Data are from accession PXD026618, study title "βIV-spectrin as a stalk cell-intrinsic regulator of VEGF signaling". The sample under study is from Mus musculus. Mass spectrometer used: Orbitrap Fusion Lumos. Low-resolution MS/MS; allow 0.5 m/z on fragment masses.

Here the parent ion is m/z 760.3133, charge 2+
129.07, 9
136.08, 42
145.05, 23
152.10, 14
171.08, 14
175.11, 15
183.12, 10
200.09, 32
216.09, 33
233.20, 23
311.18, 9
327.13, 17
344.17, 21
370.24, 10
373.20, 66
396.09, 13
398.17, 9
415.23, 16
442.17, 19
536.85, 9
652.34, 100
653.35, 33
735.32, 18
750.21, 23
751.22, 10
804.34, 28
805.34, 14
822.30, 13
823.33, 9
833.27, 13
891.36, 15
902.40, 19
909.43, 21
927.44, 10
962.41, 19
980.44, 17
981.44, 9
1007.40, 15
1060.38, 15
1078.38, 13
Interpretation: SGAQASST[Phospho]PLS[Phospho]PTR
Est. probability: 70%
Could also be: SGAQAS[Phospho]STPLS[Phospho]PTR - 20%; SGAQASS[Phospho]TPLS[Phospho]PTR - 10%
Protein match: Prelamin-A/C (Lmna, P48678); Protein's organism: Mus musculus; Neutral mass: 1518.612 Da
Fragment annotation under the best match: y6-H3PO4+ (652.34) | y3+ (373.20) | b3+ (216.09) | y6+ (750.21) | b2+ (145.05) | b4+ (344.17) | y4-H3PO4+ (442.17) | b10-H2O+ (962.41) | b10+ (980.44) | b4-NH3+ (327.13) | b5+ (415.23) | y1+ (175.11) | y9-H3PO4+ (1007.40) | b10+ 13C (981.44) | b5-NH3+ (398.17)